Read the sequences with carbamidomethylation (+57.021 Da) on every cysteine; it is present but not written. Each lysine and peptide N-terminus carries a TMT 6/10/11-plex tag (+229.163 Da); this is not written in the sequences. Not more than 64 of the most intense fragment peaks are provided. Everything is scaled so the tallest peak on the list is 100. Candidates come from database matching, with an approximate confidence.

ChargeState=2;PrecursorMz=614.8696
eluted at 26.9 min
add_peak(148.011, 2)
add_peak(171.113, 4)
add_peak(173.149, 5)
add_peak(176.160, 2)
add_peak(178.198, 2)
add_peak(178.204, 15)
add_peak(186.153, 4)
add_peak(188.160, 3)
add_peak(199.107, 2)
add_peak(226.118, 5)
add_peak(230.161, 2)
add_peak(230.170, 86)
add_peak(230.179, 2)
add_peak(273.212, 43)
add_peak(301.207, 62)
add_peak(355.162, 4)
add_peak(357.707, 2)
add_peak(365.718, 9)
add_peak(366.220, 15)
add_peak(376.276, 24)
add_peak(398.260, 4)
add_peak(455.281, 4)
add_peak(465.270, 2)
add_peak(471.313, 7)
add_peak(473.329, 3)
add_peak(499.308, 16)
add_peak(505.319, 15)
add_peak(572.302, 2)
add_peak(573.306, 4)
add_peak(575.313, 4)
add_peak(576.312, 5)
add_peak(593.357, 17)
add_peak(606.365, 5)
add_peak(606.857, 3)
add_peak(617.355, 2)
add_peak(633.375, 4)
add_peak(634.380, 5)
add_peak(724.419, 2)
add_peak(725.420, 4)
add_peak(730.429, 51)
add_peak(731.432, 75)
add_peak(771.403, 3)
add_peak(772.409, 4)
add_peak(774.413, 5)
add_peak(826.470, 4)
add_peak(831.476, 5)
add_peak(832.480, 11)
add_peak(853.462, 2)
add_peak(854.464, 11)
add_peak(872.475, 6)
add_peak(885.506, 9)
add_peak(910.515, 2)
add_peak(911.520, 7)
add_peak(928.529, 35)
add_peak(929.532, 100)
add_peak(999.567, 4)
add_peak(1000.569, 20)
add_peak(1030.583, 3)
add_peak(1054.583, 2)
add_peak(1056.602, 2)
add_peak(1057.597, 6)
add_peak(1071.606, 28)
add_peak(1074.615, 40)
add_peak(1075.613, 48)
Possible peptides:
- APTPQEK (99%)
Mods: only the fixed ones
Elemental formula: C49[13C]8H95N11[15N]2O16
Theoretical neutral mass: 1227.7229 Da
Error: +1.4 ppm
Cleavages seen: 6 of 6
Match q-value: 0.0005
Source protein: General transcription factor IIF subunit 1 (Gtf2f1, Q3THK3)
Protein's organism: Mus musculus
Precursor neutral mass: 1227.725 Da
Stretches of unproven order: none
Fragment ions:
add_peak(148.011, 2) "none"
add_peak(171.113, 4) "none"
add_peak(173.149, 5) "none"
add_peak(176.160, 2) "none"
add_peak(178.198, 2) "none"
add_peak(178.204, 15) "none"
add_peak(186.153, 4) "none"
add_peak(188.160, 3) "none"
add_peak(199.107, 2) "none"
add_peak(226.118, 5) "none"
add_peak(230.161, 2) "none"
add_peak(230.170, 86) "tag ion"
add_peak(230.179, 2) "none"
add_peak(273.212, 43) "a1"
add_peak(301.207, 62) "b1"
add_peak(355.162, 4) "int PQE"
add_peak(357.707, 2) "none"
add_peak(365.718, 9) "y4^2"
add_peak(366.220, 15) "none"
add_peak(376.276, 24) "y1"
add_peak(398.260, 4) "b2"
add_peak(455.281, 4) "none"
add_peak(465.270, 2) "none"
add_peak(471.313, 7) "a3"
add_peak(473.329, 3) "none"
add_peak(499.308, 16) "b3"
add_peak(505.319, 15) "y2"
add_peak(572.302, 2) "none"
add_peak(573.306, 4) "none"
add_peak(575.313, 4) "none"
add_peak(576.312, 5) "none"
add_peak(593.357, 17) "none"
add_peak(606.365, 5) "none"
add_peak(606.857, 3) "none"
add_peak(617.355, 2) "none"
add_peak(633.375, 4) "y3"
add_peak(634.380, 5) "none"
add_peak(724.419, 2) "b5"
add_peak(725.420, 4) "none"
add_peak(730.429, 51) "y4"
add_peak(731.432, 75) "none"
add_peak(771.403, 3) "none"
add_peak(772.409, 4) "none"
add_peak(774.413, 5) "none"
add_peak(826.470, 4) "none"
add_peak(831.476, 5) "y5"
add_peak(832.480, 11) "none"
add_peak(853.462, 2) "b6"
add_peak(854.464, 11) "none"
add_peak(872.475, 6) "none"
add_peak(885.506, 9) "none"
add_peak(910.515, 2) "y6-H2O"
add_peak(911.520, 7) "none"
add_peak(928.529, 35) "y6"
add_peak(929.532, 100) "none"
add_peak(999.567, 4) "none"
add_peak(1000.569, 20) "none"
add_peak(1030.583, 3) "none"
add_peak(1054.583, 2) "none"
add_peak(1056.602, 2) "none"
add_peak(1057.597, 6) "none"
add_peak(1071.606, 28) "none"
add_peak(1074.615, 40) "none"
add_peak(1075.613, 48) "none"

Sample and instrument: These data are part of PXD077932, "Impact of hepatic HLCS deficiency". Sample from Mus musculus. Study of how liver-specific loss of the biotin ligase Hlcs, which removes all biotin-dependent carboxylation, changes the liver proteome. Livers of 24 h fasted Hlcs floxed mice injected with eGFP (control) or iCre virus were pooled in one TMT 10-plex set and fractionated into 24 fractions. Conditions of this sample: run type: fraction series; material: liver; genotype: Hlcs floxed; time: 24 h fasted; tmt mix: eGFP-injected control and iCre-injected Hlcs liver knockout; fraction: 14. The proteins were cleaved with trypsin. These are HCD spectra acquired on Orbitrap Fusion Lumos.